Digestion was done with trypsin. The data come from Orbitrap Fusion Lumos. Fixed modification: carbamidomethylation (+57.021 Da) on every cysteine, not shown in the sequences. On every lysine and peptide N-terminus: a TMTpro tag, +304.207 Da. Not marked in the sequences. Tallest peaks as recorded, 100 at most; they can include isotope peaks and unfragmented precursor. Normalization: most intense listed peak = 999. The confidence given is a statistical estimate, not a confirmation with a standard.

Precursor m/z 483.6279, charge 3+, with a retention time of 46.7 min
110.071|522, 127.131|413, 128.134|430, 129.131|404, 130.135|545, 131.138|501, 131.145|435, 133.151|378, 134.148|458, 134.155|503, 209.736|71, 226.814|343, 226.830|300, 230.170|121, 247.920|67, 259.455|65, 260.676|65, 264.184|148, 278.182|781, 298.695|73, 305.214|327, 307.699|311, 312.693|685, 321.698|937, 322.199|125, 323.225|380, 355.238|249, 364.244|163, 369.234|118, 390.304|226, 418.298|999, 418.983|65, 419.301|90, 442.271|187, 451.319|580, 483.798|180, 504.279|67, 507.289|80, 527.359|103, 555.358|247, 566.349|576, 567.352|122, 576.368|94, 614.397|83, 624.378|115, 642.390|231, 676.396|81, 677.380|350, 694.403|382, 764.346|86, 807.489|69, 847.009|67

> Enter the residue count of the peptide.
Residues: 7.

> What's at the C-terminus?
It is lysine (K).

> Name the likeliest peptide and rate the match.
LHSLQDK
How sure: very high

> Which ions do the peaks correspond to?
m/z 110.071: imm. H
m/z 127.131: tag reporter
m/z 128.134: tag reporter
m/z 129.131: tag reporter
m/z 130.135: tag reporter
m/z 131.138: tag reporter
m/z 131.145: tag reporter
m/z 133.151: tag reporter
m/z 134.148: tag reporter
m/z 134.155: tag reporter
m/z 278.182: b2 2+
m/z 305.214: whole tag
m/z 312.693: b3-H2O 2+
m/z 321.698: b3 2+
m/z 322.199: b3 2+ 13C
m/z 369.234: b4-H2O 2+
m/z 390.304: a1
m/z 418.298: b1
m/z 419.301: b1 13C
m/z 442.271: b5 2+
m/z 451.319: y1
m/z 507.289: y6-H2O 2+
m/z 527.359: a2
m/z 555.358: b2
m/z 566.349: y2
m/z 567.352: y2 13C
m/z 614.397: a3
m/z 624.378: b3-H2O
m/z 642.390: b3
m/z 676.396: y3-H2O
m/z 677.380: y3-NH3
m/z 694.403: y3
m/z 807.489: y4

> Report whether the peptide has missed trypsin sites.
No missed cleavages.

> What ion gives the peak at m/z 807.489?
m/z 807.489 corresponds to y4, i.e. the last 4 residues (LQDK), charge 1+.